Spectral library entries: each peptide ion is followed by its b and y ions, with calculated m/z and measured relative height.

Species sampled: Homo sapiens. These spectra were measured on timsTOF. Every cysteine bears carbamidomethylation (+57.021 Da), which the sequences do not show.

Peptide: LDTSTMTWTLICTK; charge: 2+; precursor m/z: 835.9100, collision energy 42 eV
408.191=56.7 (y3)
521.275=37.1 (y4)
634.359=100.0 (y5)
735.407=45.4 (y6)
921.486=71.1 (y7)
1022.534=77.3 (y8)
1150.545=9.3 (b10)
1153.574=21.7 (y9)
1254.622=22.7 (y10)
1442.702=46.4 (y12)

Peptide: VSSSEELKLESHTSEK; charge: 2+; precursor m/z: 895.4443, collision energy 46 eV
361.172=80.4 (b4)
490.214=71.6 (b5)
619.257=48.0 (b6)
688.326=48.0 (y6)
817.369=43.1 (y7)
973.520=51.0 (b9)
1058.548=100.0 (y9)
1171.632=10.8 (y10)
1189.595=20.6 (b11)

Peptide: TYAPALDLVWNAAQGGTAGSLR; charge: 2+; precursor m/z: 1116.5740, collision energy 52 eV
503.294=50.3 (y5)
617.329=43.5 (b6)
846.443=44.2 (y9)
917.480=100.0 (y10)
1387.708=47.6 (y14)

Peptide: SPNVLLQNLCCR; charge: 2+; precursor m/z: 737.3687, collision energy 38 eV
299.135=86.6 (b3)
398.203=39.5 (b4)
495.180=49.4 (y3)
511.287=100.0 (b5)
608.264=70.9 (y4)
624.372=28.5 (b6)
722.307=44.8 (y5)
752.430=48.8 (b7)
850.366=64.0 (y6)
866.473=38.4 (b8)
963.450=52.3 (y7)
1076.534=39.5 (y8)
1175.602=12.2 (y9)

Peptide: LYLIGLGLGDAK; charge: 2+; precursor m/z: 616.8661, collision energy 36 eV
277.155=38.6 (b2)
333.177=42.9 (y3)
390.198=45.1 (y4)
390.239=34.8 (b3)
560.304=100.0 (y6)
673.388=52.7 (y7)
673.428=13.0 (b6)
730.409=74.5 (y8)
730.450=33.7 (b7)
843.493=56.5 (y9)
956.578=41.8 (y10)
1119.641=22.8 (y11)

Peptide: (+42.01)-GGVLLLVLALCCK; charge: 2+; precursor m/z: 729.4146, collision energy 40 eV
256.129=100.0 (b3)
369.213=58.1 (b4)
482.297=36.5 (b5)
595.381=98.4 (b6)
863.448=25.8 (y7)
976.532=11.8 (y8)
1089.616=32.8 (y9)

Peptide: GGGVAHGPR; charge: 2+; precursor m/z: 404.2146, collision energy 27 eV
329.193=84.5 (y3)
466.252=100.0 (y4)
536.258=61.5 (b7)
537.289=88.5 (y5)
636.358=75.0 (y6)
693.379=33.8 (y7)
750.401=43.9 (y8)